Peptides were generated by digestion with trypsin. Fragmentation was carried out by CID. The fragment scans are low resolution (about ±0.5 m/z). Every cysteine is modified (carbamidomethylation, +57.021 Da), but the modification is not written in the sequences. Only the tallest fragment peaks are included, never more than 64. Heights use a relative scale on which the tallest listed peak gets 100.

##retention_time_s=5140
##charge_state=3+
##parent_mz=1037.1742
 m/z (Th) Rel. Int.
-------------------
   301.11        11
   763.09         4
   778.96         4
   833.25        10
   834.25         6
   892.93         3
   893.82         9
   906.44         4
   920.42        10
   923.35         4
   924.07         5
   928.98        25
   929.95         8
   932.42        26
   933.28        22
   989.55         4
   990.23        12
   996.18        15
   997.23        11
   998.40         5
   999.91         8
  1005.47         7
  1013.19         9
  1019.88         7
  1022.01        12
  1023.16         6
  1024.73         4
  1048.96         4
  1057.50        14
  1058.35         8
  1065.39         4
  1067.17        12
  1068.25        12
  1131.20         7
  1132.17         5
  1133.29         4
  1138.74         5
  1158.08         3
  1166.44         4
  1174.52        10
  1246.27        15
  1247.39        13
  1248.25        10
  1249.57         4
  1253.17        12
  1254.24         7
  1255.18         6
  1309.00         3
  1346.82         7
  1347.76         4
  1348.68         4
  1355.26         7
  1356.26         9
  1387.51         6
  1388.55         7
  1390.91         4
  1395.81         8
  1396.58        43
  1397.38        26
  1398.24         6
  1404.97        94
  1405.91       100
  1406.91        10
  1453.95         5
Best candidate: GPLENLADHLADPVNN[+0.9840]NAWAYATNFVPGK, 35%; else GPLENLADHLADPVNNN[+0.9840]AWAYATNFVPGK, 25%; else GPLENLADHLADPVN[+0.9840]NNAWAYATNFVPGK, 15%; else GPLEN[+0.9840]LADHLADPVNNNAWAYATNFVPGK, 10%; else something else, 15%
Localization is not certain.
Peak annotations for the first candidate: 1404.97: b26++ | 1396.58: b26-NH3++ or b26-H2O++ | 932.42: y17++ | 928.98: b18++ | 1246.27: b12 | 996.18: y9 | 1057.50: b20++ | 1247.39: b12 M+1 | 1022.01: b19++ | 1253.17: y11 | 990.23: y18++ | 1067.17: y10 | 997.23: y9 M+1 | 301.11: y3 | 1174.52: b22++ | 833.25: y8 | 893.82: b17++ | 1013.19: b19-NH3++ or b19-H2O++ | 1131.20: b11 | 1254.24: y11 M+1 | 1355.26: b25++ | 1132.17: b11 M+1 | 1138.74: b21++